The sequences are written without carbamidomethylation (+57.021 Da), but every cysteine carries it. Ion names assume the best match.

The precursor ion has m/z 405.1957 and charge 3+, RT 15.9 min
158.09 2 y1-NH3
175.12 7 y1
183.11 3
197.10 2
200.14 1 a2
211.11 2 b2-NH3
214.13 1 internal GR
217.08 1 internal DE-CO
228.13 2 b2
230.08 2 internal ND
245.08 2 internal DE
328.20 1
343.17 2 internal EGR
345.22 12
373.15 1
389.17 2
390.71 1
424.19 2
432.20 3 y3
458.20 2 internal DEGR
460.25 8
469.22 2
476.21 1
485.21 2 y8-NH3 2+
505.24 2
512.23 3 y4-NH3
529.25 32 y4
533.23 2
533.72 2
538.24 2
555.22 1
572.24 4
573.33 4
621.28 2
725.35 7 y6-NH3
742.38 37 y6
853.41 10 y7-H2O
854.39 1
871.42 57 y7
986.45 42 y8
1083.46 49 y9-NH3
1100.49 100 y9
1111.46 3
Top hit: INDEGRPPCR
Conf.: secure
Could also be: nothing close
PTMs: only the fixed ones
Elemental formula: C48H80N18O17S
Theoretical neutral mass: 1212.5670 Da
Mass error: -1.4 ppm
Matched intensity: 86%
Cleavages seen: 7 of 9
From protein: Rhomboid-like protease (PF3D7_0506900, Q8I433)
Location: 666-675
Species: Plasmodium falciparum
Precursor neutral mass: 1212.565 Da
Order not shown by the fragments: G5-R6, P8-C9

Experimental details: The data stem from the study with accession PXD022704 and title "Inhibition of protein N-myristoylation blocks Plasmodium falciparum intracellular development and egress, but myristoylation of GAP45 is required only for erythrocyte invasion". Organism(s): Plasmodium falciparum 3D7. Proteolytic enzyme: trypsin. Run on Q Exactive.